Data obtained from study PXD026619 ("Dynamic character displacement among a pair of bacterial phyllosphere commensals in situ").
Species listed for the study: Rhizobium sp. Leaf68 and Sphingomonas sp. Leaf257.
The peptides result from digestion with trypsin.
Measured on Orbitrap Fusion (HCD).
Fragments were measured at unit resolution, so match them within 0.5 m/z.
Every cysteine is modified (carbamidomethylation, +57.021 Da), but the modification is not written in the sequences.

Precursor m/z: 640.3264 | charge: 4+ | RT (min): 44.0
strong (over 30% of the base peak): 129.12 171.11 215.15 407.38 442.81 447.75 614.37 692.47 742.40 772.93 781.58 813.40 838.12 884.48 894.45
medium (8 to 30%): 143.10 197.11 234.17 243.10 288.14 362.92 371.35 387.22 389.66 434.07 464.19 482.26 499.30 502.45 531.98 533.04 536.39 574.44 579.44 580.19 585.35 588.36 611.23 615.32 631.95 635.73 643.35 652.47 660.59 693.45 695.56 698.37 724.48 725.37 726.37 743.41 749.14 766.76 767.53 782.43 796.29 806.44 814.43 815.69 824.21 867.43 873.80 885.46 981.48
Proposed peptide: LEKNSAYKQIVDDGLAAQDQHSK
Chance of being right: 99%
Formula: C109H176N32O39; Precursor error: -0.3 ppm; Precursor neutral mass: 2557.276 Da
Labelled peaks:
- y1-H2O, 129.12
- a2, 215.15
- y2, 234.17
- b2 or b4++, 243.10
- y3 or b3, 371.35
- y7++, 407.38
- y8++, 442.81
- y4-NH3, 482.26
- y4, 499.30
- b9++, 531.98
- y11++ or y16+++, 585.35
- b10++, 588.36
- y5, 614.37
- y5 M+1, 615.32
- b6, 643.35
- y13++, 692.47
- b12++, 695.56
- y6-NH3, 725.37
- y6-NH3 M+1, 726.37
- y6, 742.40
- y6 M+1, 743.41
- y14++, 749.14
- b14++, 781.58
- b7, 806.44
- y7, 813.40
- y7 M+1, 814.43
- b15++, 838.12
- y8-NH3, 867.43
- b16++, 873.80
- y8, 884.48
- y8 M+1, 885.46